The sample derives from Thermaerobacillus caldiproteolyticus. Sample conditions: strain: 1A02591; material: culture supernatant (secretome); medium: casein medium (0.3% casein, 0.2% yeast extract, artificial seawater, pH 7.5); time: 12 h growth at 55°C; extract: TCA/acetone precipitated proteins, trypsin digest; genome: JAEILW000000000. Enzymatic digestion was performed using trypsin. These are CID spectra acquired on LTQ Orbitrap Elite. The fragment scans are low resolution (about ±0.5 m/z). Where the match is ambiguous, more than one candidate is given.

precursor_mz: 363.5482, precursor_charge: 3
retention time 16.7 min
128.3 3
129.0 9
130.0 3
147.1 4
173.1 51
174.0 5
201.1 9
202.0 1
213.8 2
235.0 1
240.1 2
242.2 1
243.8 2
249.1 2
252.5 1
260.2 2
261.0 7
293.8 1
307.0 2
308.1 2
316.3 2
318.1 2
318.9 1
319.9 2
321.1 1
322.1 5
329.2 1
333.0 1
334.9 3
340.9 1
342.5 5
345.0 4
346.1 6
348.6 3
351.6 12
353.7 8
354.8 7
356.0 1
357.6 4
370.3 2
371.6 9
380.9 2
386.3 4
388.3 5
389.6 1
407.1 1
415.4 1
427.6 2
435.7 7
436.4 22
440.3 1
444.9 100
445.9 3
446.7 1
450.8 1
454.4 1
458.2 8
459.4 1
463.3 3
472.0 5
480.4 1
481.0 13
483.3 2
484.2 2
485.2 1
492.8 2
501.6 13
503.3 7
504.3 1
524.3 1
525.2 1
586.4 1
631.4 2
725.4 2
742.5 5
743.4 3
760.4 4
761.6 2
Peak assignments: 147.1: y1 | 388.3: y3 | 503.3: y4 | 316.3: y5^2 | 760.4: y6 | 444.9: y7^2 | 501.6: y8^2 | 201.1: b2 | 458.2: b4 | 351.6: b6^2 | 129.0: y1-H2O | 370.3: y3-H2O | 371.6: y6-H2O^2 | 173.1: a2 | 504.3: y4 isotope | 761.6: y6 isotope
Candidate: SIKEKDQLK
Probability: 99%
Lower-ranked matches: none
PTMs: none; Chemical formula: C47H85N13O16; Theoretical neutral mass: 1087.6237 Da; Precursor mass error: -0.9 ppm; Share of listed intensity explained: 57%; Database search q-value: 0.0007; Protein: Iron complex transport system substrate-binding protein (HNR31_000026, A0A7V9Z3A2); Position in protein: 197-205; Protein's organism: Thermaerobacillus caldiproteolyticus; Order taken from the database: Q7-L8